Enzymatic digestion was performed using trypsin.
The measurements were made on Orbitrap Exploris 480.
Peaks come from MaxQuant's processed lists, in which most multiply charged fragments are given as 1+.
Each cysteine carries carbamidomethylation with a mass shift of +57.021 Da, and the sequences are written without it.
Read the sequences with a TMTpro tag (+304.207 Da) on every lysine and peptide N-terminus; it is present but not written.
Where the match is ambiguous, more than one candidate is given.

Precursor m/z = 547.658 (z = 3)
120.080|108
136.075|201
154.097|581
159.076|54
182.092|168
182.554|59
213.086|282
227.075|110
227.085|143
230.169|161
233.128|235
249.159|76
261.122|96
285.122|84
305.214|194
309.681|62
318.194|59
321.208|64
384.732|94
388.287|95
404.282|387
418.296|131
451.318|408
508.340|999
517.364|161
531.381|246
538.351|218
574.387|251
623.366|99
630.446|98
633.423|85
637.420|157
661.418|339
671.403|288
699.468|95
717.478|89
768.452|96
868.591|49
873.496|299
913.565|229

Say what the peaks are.
451.32: y1
508.34: y2
671.40: y3
768.45: y4
384.73: y4^2+
404.28: b1
517.36: b2
574.39: b3
661.42: b4
873.50: b6
633.42: a4
213.09: internal PD
233.13: internal PY-28
261.12: internal PY
136.08: immonium Y
305.21: tag ion

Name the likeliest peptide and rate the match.
1) VIGSPDPYGK (confidence 90%)

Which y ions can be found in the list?
y1, y2, y3 and y4.

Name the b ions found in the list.
b1, b2, b3, b4 and b6.

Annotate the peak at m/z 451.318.
The peak at m/z 451.318 comes from y1, that is, the last residue (K), charge 1+.

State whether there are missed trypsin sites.
Zero missed sites.